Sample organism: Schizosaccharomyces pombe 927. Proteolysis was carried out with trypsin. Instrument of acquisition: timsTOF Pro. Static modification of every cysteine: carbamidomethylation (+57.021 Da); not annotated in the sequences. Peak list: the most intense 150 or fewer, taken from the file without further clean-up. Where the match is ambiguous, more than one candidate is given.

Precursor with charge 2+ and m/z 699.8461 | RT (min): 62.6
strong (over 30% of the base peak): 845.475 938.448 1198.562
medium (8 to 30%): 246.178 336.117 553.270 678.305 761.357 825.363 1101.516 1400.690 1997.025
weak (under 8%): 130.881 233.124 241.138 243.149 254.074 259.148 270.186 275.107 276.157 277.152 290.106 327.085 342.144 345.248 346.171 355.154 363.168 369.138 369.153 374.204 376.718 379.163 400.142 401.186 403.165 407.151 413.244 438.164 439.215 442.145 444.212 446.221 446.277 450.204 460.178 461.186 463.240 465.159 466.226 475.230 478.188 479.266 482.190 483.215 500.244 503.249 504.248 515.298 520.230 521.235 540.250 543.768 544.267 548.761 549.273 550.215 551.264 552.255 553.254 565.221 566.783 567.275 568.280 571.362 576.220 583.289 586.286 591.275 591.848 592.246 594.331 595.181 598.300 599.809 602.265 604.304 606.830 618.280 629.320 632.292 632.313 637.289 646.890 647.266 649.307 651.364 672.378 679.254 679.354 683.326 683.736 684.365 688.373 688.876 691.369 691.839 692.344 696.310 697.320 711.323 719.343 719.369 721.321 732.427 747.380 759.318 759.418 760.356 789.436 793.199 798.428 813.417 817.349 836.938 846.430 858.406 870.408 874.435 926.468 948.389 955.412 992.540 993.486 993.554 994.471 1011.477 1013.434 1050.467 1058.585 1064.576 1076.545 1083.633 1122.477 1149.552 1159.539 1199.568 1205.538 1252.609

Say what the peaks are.
270.19 a3, 276.16 y2, 439.22 y3, 503.25 internal PYLE, 549.27 y4-H2O, 550.22 internal EEQY, 551.26 y8++, 567.28 y4, 591.28 y9-NH3++, 632.29 internal PYLEE, 678.31 y5-H2O, 696.31 y5, 760.36 internal PYLEEQ, 825.36 y6, 938.45 y7, 1101.52 y8, 1198.56 y9, 1199.57 y9 iso1

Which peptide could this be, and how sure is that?
* SLPYLEEQYEK 0.99

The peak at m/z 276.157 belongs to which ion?
m/z 276.157 = y2; the last 2 residues (EK), charge 1+.